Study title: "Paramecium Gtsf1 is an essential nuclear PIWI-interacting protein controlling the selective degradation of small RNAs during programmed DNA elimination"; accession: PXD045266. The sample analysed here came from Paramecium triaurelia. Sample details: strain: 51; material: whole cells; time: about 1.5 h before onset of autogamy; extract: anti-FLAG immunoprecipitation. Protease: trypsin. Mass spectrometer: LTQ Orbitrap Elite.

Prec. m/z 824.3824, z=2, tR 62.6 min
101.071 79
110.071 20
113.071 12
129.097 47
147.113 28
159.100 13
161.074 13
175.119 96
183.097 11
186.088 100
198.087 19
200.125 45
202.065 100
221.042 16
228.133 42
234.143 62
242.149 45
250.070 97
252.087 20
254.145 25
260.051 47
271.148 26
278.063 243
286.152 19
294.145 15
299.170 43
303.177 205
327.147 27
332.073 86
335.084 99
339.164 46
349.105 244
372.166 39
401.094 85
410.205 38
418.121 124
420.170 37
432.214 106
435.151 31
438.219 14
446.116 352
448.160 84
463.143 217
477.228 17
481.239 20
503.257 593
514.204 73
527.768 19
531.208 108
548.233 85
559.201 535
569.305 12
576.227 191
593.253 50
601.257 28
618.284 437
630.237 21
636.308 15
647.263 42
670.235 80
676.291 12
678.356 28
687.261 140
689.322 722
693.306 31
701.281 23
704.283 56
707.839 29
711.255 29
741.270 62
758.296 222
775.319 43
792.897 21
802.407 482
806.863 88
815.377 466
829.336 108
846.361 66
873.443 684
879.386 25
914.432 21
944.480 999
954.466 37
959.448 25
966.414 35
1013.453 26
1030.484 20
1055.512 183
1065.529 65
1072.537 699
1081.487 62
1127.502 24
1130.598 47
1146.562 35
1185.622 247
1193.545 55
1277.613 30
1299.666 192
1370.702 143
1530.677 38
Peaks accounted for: 175.119 is y1, 303.177 is y2, 503.257 is y4, 618.284 is y5, 689.322 is y6, 802.407 is y7, 873.443 is y8, 944.480 is y9, 1072.537 is y10, 1185.622 is y11, 1299.666 is y12, 1370.702 is y13, 278.063 is b2, 463.143 is b4, 576.227 is b5, 704.283 is b6, 775.319 is b7, 846.361 is b8, 959.448 is b9, 1030.484 is b10, 286.152 is y2-NH3, 601.257 is y5-NH3, 1055.512 is y10-NH3, 527.768 is y10-H2O++, 260.051 is b2-H2O, 332.073 is b3-NH3, 446.116 is b4-NH3, 559.201 is b5-NH3, 687.261 is b6-NH3, 758.296 is b7-NH3, 829.336 is b8-NH3, 1013.453 is b10-NH3, 1127.502 is b11-H2O, 101.071 is a1, 250.070 is a2, 435.151 is a4, 548.233 is a5, 676.291 is a6, 815.377 is p-H2O++, 186.088 is internal AN, 221.042 is internal C[Methylthio]A, 228.133 is internal NL, 242.149 is internal LQ, 299.170 is internal ANL, 335.084 is internal C[Methylthio]AN
Peptide: QC[Methylthio]ANLQAAIADAEQR (near certain, 99%)
Molecular formula: C65H110N22O24S2
Precursor error: -0.1 ppm
Observed mass: 1646.750 Da